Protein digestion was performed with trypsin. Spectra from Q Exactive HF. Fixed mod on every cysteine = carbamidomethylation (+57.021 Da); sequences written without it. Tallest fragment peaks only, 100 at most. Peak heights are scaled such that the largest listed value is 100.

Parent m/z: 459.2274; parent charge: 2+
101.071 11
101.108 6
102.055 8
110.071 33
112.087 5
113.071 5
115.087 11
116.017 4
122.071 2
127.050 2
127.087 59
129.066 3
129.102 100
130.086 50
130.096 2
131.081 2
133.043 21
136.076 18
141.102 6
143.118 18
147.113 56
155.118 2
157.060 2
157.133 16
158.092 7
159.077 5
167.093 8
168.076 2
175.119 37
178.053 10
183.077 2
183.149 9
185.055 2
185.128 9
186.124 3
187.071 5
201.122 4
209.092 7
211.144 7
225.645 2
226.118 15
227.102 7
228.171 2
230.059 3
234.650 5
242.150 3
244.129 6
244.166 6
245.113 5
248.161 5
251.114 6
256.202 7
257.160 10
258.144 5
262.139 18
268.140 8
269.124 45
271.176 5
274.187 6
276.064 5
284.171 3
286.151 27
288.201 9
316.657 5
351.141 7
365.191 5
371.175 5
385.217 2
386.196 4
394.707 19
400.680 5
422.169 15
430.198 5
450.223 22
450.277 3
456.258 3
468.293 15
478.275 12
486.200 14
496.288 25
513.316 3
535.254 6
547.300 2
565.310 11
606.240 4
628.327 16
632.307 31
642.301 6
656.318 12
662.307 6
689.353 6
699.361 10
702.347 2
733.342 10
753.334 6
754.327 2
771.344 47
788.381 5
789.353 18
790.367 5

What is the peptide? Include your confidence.
ERPLCDK
Est. probability: 99%

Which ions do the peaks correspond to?
101.108	imm. K
102.055	a1
112.087	imm. R-NH3
129.102	y1-H2O
130.086	y1-NH3
133.043	imm. C(cam)
147.113	y1
244.129	y2-H2O
245.113	y2-NH3
262.139	y2
268.140	b2-H2O
269.124	b2-NH3
286.151	b2
316.657	y5++
365.191	b3-H2O
371.175	internal PLC
386.196	y6-NH3++
394.707	y6++
422.169	y3
450.223	precursor-H2O++
468.293	a4
478.275	b4-H2O
486.200	internal PLCD
496.288	b4
535.254	y4
628.327	a5
632.307	y5
656.318	b5
753.334	b6-H2O
771.344	b6

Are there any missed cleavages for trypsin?
Zero.

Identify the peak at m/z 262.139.
Identity of m/z 262.139: y2 - the last 2 residues (DK), charge 1+.

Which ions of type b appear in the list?
b2, b4, b5 and b6.

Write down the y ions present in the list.
y1, y2, y3, y4, y5 and y6.